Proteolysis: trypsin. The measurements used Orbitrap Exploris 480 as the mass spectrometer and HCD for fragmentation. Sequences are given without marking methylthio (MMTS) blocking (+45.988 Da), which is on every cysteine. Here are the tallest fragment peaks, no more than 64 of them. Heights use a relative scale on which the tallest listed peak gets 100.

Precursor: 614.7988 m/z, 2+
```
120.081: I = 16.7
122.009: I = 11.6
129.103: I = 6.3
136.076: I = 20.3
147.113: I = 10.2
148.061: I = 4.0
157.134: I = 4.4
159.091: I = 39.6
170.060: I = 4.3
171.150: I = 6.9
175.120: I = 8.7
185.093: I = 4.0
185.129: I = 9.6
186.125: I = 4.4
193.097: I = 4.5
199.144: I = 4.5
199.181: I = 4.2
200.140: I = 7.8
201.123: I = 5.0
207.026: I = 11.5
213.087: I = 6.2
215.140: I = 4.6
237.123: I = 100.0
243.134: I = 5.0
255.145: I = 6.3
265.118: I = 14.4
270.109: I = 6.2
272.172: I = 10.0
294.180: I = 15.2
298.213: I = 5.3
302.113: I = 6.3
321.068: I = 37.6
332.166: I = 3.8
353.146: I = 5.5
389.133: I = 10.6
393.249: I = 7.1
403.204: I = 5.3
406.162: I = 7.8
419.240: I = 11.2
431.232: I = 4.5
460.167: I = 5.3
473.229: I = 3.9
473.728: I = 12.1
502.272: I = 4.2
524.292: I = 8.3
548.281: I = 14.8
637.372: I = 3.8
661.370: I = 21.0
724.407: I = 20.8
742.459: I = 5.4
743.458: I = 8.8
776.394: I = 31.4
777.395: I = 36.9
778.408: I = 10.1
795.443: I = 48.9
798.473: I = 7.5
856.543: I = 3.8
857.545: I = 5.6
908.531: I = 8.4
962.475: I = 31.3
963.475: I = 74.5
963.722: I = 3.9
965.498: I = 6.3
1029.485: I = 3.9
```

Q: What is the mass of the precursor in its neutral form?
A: It comes to 1227.583 Da, via (m/z − 1.00728) × 2.

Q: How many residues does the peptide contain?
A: It has 11 residues.

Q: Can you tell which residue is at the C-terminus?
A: Residue: lysine (K).

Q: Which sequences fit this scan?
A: CGNIASIMVFK
Confidence: almost certain

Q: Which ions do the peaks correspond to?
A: 147.11 is y1 +K; 294.18 is y2 +F; 393.25 is y3 +V; 524.29 is y4 +M; 637.37 is y5 +I; 724.41 is y6 +S; 795.44 is y7 +A; 908.53 is y8 +I; 207.03 is b2 +CG; 321.07 is b3 +N; 129.10 is y1-18; 778.41 is y7-17; 122.01 is a1; 332.17 is SIM internal; 431.23 is SIMV internal; 120.08 is imm. F